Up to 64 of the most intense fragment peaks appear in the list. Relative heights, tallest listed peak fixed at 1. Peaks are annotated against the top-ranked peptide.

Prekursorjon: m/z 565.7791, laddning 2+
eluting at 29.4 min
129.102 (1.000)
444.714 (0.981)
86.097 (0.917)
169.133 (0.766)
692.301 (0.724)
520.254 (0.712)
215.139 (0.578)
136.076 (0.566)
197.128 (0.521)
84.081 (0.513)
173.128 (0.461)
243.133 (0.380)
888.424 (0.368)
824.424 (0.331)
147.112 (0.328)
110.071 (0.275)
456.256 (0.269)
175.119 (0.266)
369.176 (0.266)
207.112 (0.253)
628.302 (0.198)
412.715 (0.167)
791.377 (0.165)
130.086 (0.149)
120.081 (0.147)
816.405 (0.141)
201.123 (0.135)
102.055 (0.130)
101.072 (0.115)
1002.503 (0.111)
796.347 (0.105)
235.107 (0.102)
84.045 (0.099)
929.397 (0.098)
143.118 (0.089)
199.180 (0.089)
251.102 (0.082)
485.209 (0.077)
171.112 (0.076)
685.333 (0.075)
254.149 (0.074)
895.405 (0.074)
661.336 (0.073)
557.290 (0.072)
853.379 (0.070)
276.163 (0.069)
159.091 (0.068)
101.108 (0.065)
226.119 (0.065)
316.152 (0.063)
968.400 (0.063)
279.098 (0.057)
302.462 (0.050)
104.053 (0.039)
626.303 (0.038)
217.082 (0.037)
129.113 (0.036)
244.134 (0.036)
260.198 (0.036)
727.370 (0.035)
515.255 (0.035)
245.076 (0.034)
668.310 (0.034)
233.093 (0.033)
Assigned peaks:
175.119  y1
520.254  y4
692.301  y6
791.377  y7
888.424  y8
444.714  y8++
243.133  b2
456.256  y4-CH4SO
628.302  y6-CH4SO
727.370  y7-CH4SO
824.424  y8-CH4SO
412.715  y8-CH4SO++
215.139  a2
254.149  int. PVG
369.176  int. PVGD
84.045  imm(E-H2O)
86.097  imm(L/I)
102.055  imm(E)
104.053  imm(M)
129.113  imm(R)
ID: IEPVGDPTM[Oxidation]R
Certainty: secure, 99%
Elemental formula: C47H79N13O17S
Calculated mass: 1129.5438 Da
Mass error: -0.1 ppm
Share of listed intensity explained: 48%
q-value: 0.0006
Residues the ladder does not order: I1-E2, G5-D6, P7-M9

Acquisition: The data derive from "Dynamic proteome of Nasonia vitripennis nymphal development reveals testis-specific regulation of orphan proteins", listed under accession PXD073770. organism=Nasonia vitripennis. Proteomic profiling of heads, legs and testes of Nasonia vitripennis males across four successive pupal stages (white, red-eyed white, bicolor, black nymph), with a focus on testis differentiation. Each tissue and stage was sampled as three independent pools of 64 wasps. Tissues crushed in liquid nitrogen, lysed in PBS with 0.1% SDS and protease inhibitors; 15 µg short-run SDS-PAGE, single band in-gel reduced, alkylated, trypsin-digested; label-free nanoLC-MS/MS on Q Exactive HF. Proteolysis: trypsin. Mass spectrometer: Q Exactive HF.